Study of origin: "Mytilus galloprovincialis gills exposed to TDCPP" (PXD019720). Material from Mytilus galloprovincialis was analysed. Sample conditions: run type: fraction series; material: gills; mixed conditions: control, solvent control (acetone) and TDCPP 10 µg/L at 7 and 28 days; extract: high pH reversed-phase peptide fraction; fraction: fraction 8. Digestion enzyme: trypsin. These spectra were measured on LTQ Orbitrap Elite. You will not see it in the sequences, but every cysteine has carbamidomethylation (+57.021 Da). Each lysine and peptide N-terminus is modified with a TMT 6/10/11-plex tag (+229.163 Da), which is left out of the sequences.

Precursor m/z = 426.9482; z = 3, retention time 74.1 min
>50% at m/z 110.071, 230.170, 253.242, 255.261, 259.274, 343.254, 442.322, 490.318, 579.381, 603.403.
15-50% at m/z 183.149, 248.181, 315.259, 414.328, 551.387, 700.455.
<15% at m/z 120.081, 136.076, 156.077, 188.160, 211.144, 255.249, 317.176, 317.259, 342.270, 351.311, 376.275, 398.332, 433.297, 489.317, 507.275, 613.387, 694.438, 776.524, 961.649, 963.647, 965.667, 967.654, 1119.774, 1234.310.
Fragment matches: 376.275 y1; 433.297 y2; 490.318 y3; 603.403 y4; 700.455 y5; 343.254 b1; 442.322 b2; 579.381 b3; 315.259 a1; 414.328 a2; 551.387 a3; 183.149 internal PL-CO; 211.144 internal PL; 110.071 H immonium; 230.170 intact tag
Likeliest peptide: IVHPLGGK, firm
PTMs: only the fixed ones
Elemental formula: C54[13C]8H105N13[15N]2O13
Monoisotopic mass: 1277.8225 Da
Precursor error: +0.2 ppm
Protein's organism: Mytilus galloprovincialis
Order taken from the database: none